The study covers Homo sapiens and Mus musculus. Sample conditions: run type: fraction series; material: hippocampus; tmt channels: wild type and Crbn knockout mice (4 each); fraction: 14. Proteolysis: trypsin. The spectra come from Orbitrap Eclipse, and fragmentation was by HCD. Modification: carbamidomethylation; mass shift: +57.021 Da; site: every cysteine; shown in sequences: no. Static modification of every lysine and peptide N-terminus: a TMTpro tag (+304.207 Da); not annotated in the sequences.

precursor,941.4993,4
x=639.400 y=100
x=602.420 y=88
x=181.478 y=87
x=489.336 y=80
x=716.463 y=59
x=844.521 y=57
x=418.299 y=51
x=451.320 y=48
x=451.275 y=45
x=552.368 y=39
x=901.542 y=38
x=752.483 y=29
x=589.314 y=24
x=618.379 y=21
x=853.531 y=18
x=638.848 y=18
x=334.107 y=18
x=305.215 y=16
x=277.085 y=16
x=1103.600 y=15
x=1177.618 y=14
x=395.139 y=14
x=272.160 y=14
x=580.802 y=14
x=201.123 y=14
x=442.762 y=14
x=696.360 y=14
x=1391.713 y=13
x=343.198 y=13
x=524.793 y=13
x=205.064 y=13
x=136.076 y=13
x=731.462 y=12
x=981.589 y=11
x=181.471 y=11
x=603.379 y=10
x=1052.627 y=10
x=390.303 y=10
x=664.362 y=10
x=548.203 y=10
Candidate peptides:
- LAINQGM(+15.99)EVDLVTGLAIEEACYAQTISTK: very strong, 99%
Modifications: oxidation on M7 | Calculated monoisotopic mass: 3761.9717 Da | Cleavages seen: 15 of 28 | Species: Mus musculus
Assignments: 639.400 y3, 602.420 b3, 489.336 b2, 716.463 b4, 844.521 b5, 418.299 b1, 451.320 y1, 552.368 y2, 901.542 b6, 752.483 y4, 853.531 y5, 334.107 int GM(+15.99)E, 305.215 whole tag, 277.085 int M(+15.99)E, 1177.618 b8, 395.139 int ACY, 272.160 int TGL, 201.123 int VT, 1391.713 b10, 343.198 int QTI, 205.064 int GM(+15.99), 136.076 immonium Y, 981.589 y6, 1052.627 y7, 390.303 a1